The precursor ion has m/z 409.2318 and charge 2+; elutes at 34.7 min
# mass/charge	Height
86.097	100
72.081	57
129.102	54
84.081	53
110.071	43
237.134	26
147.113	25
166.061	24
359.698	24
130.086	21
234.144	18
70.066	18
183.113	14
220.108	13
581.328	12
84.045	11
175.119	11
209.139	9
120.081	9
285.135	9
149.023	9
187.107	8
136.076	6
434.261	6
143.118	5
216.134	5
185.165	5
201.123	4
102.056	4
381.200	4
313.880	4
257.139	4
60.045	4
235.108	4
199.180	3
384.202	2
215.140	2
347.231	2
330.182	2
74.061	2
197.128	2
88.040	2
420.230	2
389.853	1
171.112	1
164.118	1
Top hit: VHFSLSK
Confidence in the match: 0.99
Modifications: none
Share of listed intensity explained: 78%
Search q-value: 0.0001
Neutral mass: 816.449 Da
Stretches of unproven order: none
Assigned peaks:
ion	m/z
y1	147.113
y2	234.144
y3	347.231
y4	434.261
y5	581.328
y6(2+)	359.698
b2	237.134
b3	384.202
y1-H2O	129.102
y1-NH3	130.086
y2-H2O	216.134
a2	209.139
internal-SL-H2O	183.113
internal-SL	201.123
internal-FS	235.108
internal-HF-CO	257.139
internal-HF	285.135
immonium S	60.045
immonium V	72.081
immonium K-NH3	84.081
immonium L/I	86.097
immonium H	110.071
immonium F	120.081

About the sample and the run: Sample species: Arabidopsis thaliana. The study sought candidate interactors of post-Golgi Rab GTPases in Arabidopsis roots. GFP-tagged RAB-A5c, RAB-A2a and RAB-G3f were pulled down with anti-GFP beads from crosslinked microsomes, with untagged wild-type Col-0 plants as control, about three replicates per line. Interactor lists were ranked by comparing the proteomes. Experimental condition: strain: Col-0; material: roots; treatment: naphthyl acetic acid; dose: 5 µM; time: 3 days after treatment (17 days growth); medium: 0.3x Murashige and Skoog, 1% sucrose, liquid; extract: anti-GFP co-immunoprecipitation of crosslinked microsomes. Proteins were subjected to digestion with trypsin. Spectra from Q Exactive.